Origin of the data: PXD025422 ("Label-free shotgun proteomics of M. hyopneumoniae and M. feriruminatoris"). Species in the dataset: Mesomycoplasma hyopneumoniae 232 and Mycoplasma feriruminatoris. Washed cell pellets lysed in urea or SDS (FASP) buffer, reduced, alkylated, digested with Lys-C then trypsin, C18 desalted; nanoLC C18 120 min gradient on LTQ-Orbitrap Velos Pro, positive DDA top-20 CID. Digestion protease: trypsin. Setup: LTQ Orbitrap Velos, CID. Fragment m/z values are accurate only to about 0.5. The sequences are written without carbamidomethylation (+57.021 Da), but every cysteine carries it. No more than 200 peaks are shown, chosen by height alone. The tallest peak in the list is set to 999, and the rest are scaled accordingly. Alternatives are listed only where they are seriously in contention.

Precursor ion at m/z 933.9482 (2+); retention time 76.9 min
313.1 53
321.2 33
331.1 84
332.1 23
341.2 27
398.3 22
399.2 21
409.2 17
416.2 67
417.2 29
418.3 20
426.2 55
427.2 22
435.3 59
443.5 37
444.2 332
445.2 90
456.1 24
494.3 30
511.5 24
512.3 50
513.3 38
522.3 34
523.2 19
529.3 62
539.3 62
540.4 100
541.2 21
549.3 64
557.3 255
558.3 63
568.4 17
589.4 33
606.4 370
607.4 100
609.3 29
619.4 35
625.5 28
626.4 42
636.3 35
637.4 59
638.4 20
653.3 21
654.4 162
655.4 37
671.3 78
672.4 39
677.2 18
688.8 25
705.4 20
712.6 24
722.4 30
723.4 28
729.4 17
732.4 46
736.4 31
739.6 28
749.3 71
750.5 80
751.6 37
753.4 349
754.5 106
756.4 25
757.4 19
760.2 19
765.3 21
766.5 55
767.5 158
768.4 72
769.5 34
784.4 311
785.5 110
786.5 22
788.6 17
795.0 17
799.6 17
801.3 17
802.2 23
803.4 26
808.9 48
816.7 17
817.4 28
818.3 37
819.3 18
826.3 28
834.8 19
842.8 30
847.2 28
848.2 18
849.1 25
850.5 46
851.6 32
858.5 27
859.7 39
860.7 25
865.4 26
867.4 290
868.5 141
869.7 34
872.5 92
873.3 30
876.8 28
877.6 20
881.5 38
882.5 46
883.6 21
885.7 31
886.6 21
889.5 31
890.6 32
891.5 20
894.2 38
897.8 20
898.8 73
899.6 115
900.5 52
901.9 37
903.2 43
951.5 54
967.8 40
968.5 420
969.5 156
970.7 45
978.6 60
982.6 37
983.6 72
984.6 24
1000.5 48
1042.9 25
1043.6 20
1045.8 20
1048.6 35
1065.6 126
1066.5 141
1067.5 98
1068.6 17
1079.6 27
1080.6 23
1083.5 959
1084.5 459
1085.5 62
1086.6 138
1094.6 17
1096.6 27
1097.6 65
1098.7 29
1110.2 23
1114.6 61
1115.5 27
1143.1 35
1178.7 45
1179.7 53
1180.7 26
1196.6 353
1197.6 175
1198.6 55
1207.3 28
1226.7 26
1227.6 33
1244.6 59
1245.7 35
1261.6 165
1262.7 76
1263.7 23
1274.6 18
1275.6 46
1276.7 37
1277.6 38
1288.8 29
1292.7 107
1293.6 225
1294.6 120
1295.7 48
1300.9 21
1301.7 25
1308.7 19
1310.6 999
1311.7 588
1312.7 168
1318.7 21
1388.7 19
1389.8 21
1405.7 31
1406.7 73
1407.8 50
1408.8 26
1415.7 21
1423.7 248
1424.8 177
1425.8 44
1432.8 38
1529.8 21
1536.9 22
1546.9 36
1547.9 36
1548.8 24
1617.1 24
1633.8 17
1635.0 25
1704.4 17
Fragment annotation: 1310.6 is y12, 1083.5 is y10, 1311.7 is y12 M+1, 1084.5 is y10 M+1, 968.5 is y9, 606.4 is y6, 1196.6 is y11, 753.4 is y7, 444.2 is b4, 784.4 is b7, 867.4 is y8, 557.3 is b5, 1423.7 is y13, 1293.6 is y12-NH3, 1424.8 is y13 M+1, 1197.6 is y11 M+1, 1261.6 is b11, 654.4 is b6-NH3, 767.5 is b7-NH3, 969.5 is y9 M+1, 868.5 is y8 M+1, 1066.5 is y10-NH3, 1086.6 is a10, 1065.6 is y10-H2O, 1294.6 is y12-NH3 M+1, 899.6 is b8, 785.5 is b7 M+1, 1292.7 is y12-H2O, 754.5 is y7 M+1, 607.4 is y6 M+1, 540.4 is b5-NH3, 1067.5 is y10-NH3 M+1, 445.2 is b4 M+1, 331.1 is b3, 671.3 is b6, 1262.7 is b11 M+1, 1406.7 is y13-NH3, 768.4 is b7-NH3 M+1, 983.6 is b9-NH3, 416.2 is a4, 1097.6 is b10-NH3, 549.3 is y5, 558.3 is b5 M+1, 539.3 is b5-H2O, 529.3 is a5, 1114.6 is b10, 1244.6 is b11-NH3, 435.3 is y4, 766.5 is b7-H2O, 426.2 is b4-H2O, 313.1 is b3-H2O, 900.5 is b8 M+1, 1407.8 is y13-NH3 M+1, 1000.5 is b9, 882.5 is b8-NH3, 672.4 is b6 M+1, 1432.8 is b13, 881.5 is b8-H2O, 982.6 is b9-H2O, 655.4 is b6-NH3 M+1, 1245.7 is b11-NH3 M+1, 321.2 is y3, 1405.7 is y13-H2O, 1098.7 is b10-NH3 M+1, 1096.6 is b10-H2O, 1115.5 is b10 M+1, 1301.7 is b12-NH3, 756.4 is a7, 984.6 is b9-NH3 M+1, 653.3 is b6-H2O, 1318.7 is b12, 883.6 is b8-NH3 M+1, 1529.8 is b14-NH3, 541.2 is b5-NH3 M+1, 1415.7 is b13-NH3
ID: DTNLINLDTNFGNNSSK
Conf.: secure
Modified residues: none
Error: +3.4 ppm
Share of listed intensity explained: 73%
Cleavages seen: 12 of 16
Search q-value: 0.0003
Protein: DNA polymerase III subunit gamma/tau (dnaX, Q601S8)
Protein's organism: Mesomycoplasma hyopneumoniae
Neutral mass: 1865.882 Da